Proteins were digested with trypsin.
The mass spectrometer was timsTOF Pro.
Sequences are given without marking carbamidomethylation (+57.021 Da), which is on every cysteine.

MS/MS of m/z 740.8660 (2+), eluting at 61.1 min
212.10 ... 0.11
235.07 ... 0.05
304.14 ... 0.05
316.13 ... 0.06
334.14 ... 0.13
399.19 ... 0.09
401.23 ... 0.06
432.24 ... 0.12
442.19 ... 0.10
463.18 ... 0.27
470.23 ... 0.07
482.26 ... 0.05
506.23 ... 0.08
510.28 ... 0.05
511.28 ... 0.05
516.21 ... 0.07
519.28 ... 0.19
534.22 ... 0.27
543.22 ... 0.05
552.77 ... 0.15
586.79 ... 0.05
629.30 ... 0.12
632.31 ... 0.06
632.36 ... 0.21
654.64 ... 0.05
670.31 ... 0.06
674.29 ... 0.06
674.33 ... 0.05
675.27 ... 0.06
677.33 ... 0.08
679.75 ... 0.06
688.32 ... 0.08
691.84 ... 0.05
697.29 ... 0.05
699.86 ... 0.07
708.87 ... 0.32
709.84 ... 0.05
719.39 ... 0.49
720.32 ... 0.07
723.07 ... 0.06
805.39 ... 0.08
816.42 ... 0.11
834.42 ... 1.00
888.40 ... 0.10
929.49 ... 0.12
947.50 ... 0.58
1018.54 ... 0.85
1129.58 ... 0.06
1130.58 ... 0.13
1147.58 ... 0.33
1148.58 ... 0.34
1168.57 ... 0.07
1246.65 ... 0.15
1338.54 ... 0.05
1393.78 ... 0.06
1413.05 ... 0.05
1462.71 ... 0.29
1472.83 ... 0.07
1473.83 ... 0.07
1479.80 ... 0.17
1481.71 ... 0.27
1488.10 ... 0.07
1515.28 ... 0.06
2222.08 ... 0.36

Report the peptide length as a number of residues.
A total of 14 residues.

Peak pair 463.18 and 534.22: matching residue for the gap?
Subtraction gives 71.04, which matches the residue mass of alanine (A) (71.04).

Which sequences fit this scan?
M[+15.9949]SVEALDSLSGDLK
Posterior probability: 0.99
Competing matches: none found

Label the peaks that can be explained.
834.42 y8 | 1018.54 y10 | 947.50 y9 | 719.39 y7 | 1148.58 y11 iso1 | 1147.58 y11 | 708.87 parent-64^2 | 463.18 b4 | 534.22 b5 | 632.36 y6 | 519.28 y5 | 1246.65 y12 | 334.14 b3 | 629.30 b6-18 | 929.49 y9-18 | 432.24 y4 | 816.42 y8-18 | 399.19 b4-64 | 506.23 a5 | 516.21 b5-18 | 1129.58 y11-18 | 316.13 b3-18 | 235.07 b2

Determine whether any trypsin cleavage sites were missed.
It has none.

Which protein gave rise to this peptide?
Creatine kinase, testis isozyme (tck1, P24722, Oncorhynchus mykiss), residues 159 to 172 (not unique: other genes encoding it, 6).

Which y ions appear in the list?
y4, y5, y6, y7, y8, y9, y10, y11 and y12.